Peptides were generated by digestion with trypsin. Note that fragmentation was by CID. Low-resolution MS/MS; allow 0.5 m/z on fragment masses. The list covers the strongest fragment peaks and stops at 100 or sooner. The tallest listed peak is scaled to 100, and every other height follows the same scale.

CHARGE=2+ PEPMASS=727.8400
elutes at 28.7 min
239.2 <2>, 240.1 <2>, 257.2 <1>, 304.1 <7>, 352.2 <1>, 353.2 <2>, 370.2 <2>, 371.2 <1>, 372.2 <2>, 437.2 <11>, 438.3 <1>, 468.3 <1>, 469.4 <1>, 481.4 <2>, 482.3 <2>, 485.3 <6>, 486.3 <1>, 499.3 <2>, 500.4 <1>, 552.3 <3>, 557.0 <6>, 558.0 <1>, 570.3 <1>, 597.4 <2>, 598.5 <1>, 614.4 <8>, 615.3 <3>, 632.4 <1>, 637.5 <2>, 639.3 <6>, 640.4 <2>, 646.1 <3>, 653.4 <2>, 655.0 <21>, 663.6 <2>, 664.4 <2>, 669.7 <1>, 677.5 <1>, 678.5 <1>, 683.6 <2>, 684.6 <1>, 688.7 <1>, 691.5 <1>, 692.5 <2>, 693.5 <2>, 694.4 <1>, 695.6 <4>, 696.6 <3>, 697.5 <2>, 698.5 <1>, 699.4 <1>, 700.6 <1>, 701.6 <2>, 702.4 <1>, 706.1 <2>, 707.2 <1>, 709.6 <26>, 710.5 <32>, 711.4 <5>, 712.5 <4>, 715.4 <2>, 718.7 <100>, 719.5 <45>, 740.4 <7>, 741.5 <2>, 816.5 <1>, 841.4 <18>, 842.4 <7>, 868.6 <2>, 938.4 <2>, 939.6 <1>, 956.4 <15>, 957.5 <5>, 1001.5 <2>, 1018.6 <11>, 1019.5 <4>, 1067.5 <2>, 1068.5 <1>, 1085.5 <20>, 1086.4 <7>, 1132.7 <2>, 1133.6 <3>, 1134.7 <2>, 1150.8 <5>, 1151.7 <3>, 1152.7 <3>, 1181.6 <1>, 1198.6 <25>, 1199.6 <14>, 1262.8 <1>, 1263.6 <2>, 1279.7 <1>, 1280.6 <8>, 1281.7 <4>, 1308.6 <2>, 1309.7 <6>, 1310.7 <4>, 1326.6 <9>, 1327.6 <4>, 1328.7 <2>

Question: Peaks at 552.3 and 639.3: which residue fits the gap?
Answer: The spacing of 87.0 matches serine (S), whose residue mass is 87.0.

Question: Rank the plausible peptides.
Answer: {"KQIEDTTSDFDR": "very strong, 99%"}

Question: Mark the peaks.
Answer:
b2-H2O 239.2
y3 437.2
y3 isotope 438.3
b4 499.3
b4 isotope 500.4
y4 552.3
b5-NH3 597.4
b5-NH3 isotope 598.5
b5 614.4
b5 isotope 615.3
y5 639.3
y5 isotope 640.4
y11-H2O^2 655.0
b6 715.4
precursor-H2O^2 718.7
y6 740.4
y6 isotope 741.5
y7 841.4
y7 isotope 842.4
y8 956.4
y8 isotope 957.5
b9 1018.6
b9 isotope 1019.5
y9-H2O 1067.5
y9 1085.5
y9 isotope 1086.4
y10 1198.6
y10 isotope 1199.6
b11 1280.6
b11 isotope 1281.7
y11-H2O 1308.6
y11-NH3 1309.7
y11-NH3 isotope 1310.7
y11 1326.6
y11 isotope 1327.6

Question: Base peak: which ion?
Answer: The peak at m/z 718.7 is assigned to precursor-H2O^2, which represents the whole peptide after loss of water.

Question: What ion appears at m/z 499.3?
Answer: At m/z 499.3 the ion is b4, which denotes the first 4 residues (KQIE), charge 1+.